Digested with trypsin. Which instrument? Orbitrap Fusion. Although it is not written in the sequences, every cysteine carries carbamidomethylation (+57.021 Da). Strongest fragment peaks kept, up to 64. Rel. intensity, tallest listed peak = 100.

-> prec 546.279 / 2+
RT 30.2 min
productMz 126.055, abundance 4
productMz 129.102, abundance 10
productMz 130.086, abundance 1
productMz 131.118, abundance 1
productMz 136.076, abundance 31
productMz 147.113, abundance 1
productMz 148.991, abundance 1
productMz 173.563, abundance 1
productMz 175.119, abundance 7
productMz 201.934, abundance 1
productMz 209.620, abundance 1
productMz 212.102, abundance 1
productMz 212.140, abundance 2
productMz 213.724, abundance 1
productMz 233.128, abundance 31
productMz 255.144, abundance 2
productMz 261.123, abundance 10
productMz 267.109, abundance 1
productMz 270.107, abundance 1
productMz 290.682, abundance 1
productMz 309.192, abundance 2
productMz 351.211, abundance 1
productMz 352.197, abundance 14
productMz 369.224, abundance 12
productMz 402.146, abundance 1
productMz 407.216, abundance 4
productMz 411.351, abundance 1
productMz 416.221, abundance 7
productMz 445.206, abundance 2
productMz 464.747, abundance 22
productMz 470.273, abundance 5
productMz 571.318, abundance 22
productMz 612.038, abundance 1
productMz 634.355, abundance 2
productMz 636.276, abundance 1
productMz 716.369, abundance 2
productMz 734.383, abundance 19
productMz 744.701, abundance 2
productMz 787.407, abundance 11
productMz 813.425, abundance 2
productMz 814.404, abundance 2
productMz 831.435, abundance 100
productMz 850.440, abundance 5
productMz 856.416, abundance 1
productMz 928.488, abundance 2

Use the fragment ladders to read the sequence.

The 2+ precursor at m/z 546.279 corresponds to a neutral mass of 1090.543 Da.

In the y series, reading runs from the C-terminus and begins at water plus a proton (19.018):
y1 175.119: +156.101 = R
y3 369.224: +194.105 = a gap consistent with P + P
y4 470.273: +101.049 = T
y5 571.318: +101.045 = T
y6 734.383: +163.065 = Y
y7 831.435: +97.052 = P
y8 928.488: +97.053 = P
Delta (MH+ - last y): 163.06 = Y

What the steps support is YPPYTT(194.105 Da)R; they leave the rest open.

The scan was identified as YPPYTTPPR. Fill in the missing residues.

194.105 Da is PP, whose residues add up to 194.106.
Calculated mass 1090.545 Da; observed 1090.543 Da.

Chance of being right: 99%
Interpreted peaks:
ion	m/z
Imm-Y	136.076
y1+	175.119
a2+	233.128
y2-NH3+	255.144
b2+	261.123
y3-H2O+	351.211
y3-NH3+	352.197
y3+	369.224
y7-H2O++	407.216
y7++	416.221
y8++	464.747
y4+	470.273
y5+	571.318
y6-H2O+	716.369
y6+	734.383
y7-H2O+	813.425
y7-NH3+	814.404
y7+	831.435
y8+	928.488